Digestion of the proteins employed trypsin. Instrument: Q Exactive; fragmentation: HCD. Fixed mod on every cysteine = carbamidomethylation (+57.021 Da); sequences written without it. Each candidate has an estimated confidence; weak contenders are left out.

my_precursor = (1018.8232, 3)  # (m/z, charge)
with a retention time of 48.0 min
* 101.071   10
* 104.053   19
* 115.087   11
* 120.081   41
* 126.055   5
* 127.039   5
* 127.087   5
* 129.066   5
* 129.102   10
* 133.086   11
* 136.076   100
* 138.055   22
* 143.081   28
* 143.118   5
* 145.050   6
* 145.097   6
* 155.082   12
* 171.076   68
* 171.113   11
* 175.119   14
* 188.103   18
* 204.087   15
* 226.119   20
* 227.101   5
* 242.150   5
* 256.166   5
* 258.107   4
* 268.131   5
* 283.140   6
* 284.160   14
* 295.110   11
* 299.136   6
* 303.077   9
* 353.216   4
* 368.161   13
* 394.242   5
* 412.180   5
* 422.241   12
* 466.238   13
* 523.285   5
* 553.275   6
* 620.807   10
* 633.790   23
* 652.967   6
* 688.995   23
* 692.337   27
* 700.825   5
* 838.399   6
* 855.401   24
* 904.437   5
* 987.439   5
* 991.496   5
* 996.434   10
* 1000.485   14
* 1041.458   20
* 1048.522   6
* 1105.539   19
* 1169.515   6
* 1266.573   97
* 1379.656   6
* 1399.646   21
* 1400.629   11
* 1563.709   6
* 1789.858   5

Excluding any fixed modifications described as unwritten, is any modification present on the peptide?
No, none.

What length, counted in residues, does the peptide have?
Residues: 25.

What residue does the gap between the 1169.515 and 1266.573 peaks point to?
Gap 97.058: proline (P), residue mass 97.053.

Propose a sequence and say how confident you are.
{"AVYERPNFAGYMYILPQGEYPEYQR": "confident"}

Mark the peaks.
imm. Q 101.071
imm. M 104.053
imm. F 120.081
int. AG 129.066
imm. Y 136.076
a2+ 143.118
b2+ 171.113
y1+ 175.119
int. PQ 226.119
int. PE 227.101
int. PQG 283.140
int. YM 295.110
int. PQGE 412.180
y3+ 466.238
b10++ 553.275
y10++ 633.790
y5+ 692.337
b14++ 838.399
y6+ 855.401
y8+ 1041.458
b9+ 1048.522
b10+ 1105.539
y9+ 1169.515
y10+ 1266.573
y11+ 1379.656
b12+ 1399.646

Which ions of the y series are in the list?
y1, y3, y5, y6, y8, y9, y10 and y11.

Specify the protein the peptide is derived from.
Gamma-crystallin S (CRYGS, P22914), residues 48 to 72.

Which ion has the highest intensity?
m/z 136.076: imm. Y, the immonium ion of tyrosine.

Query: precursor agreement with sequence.
Using the theoretical m/z of 1018.8200, one obtains an error of +3.1 ppm.